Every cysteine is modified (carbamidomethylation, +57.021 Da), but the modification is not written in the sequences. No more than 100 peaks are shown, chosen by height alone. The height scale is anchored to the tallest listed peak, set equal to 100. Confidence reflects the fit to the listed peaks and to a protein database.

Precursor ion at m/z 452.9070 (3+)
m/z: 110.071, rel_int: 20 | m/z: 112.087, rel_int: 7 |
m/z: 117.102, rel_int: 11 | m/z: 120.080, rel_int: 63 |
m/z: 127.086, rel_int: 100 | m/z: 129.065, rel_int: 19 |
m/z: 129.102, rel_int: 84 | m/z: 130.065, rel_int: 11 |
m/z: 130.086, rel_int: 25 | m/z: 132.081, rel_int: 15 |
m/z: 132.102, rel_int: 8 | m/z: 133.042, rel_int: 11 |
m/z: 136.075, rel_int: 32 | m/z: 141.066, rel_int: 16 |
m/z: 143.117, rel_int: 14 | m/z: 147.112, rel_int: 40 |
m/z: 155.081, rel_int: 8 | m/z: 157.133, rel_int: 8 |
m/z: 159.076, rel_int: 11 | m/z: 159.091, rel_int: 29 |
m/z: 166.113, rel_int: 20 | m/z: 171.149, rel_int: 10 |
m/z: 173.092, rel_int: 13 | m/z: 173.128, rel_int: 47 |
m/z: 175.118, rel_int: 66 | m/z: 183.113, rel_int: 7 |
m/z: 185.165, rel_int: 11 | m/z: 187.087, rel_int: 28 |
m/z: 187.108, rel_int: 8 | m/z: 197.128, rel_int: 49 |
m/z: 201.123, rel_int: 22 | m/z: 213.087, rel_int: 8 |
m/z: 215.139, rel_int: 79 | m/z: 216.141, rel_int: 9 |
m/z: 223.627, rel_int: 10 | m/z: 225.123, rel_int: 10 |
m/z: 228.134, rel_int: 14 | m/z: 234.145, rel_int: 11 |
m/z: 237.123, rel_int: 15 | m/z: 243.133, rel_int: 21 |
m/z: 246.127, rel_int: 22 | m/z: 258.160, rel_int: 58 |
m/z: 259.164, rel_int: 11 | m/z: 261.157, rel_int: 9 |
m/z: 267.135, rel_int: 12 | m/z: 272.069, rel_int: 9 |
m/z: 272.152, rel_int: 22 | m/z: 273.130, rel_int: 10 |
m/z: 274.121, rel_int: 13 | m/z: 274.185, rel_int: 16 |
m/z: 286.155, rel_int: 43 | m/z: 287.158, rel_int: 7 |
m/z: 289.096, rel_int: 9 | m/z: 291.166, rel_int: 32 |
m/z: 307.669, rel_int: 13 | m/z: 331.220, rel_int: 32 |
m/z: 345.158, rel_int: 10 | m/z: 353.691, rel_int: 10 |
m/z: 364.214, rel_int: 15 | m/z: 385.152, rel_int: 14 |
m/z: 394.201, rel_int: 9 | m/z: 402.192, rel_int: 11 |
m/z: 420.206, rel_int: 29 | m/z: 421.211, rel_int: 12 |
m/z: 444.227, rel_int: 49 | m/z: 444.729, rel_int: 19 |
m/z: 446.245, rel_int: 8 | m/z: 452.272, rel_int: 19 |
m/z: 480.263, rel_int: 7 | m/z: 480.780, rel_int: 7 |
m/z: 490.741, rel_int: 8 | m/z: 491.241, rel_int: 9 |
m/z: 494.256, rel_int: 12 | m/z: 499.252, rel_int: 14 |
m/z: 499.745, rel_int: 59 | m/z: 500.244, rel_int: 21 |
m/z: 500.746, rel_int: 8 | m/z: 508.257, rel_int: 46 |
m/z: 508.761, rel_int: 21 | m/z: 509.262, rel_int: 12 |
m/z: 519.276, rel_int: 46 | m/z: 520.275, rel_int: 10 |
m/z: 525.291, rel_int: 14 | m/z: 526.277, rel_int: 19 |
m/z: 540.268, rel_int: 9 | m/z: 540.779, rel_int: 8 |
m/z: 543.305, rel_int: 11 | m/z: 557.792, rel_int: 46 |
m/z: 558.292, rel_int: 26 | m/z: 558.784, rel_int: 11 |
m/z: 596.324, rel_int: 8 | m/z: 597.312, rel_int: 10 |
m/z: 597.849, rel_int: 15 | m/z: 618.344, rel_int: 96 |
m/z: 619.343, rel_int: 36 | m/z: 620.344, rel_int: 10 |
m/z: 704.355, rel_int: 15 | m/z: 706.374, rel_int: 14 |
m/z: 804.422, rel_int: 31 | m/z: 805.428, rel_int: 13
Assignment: ELVQCLAPN[Deamidated]RR (99%)
PTMs: deamidation on N9 | Elemental formula: C56H97N19O18S | Calculated monoisotopic mass: 1355.6980 Da | Explained intensity: 32% | Bond coverage: 9 of 10 | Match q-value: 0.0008 | Residues whose order the peaks leave open: E1-L2
What each peak is:
175.118	y(1)
331.220	y(2)
166.113	y(2)++
446.245	y(3)
223.627	y(3)++
543.305	y(4)
272.152	y(4)++
307.669	y(5)++
364.214	y(6)++
444.227	y(7)++
508.257	y(8)++
557.792	y(9)++
243.133	b(2)
525.291	y(4)-H2O
526.277	y(4)-NH3
597.312	y(5)-NH3
499.745	y(8)-NH3++
225.123	b(2)-H2O
215.139	a(2)
345.158	int(CLA)
112.087	imm(R-NH3)
133.042	imm(C(cam))
216.141	a(2) iso1
444.729	y(7)++ iso1
500.244	y(8)-NH3++ iso1
500.746	y(8)-NH3++ iso2
508.761	y(8)++ iso1
509.262	y(8)++ iso2
558.292	y(9)++ iso1

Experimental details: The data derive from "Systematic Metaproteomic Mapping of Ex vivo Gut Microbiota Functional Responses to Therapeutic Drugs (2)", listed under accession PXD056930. For digestion, trypsin was used. Peptides were fragmented with HCD and the spectra were recorded on Orbitrap Exploris 480.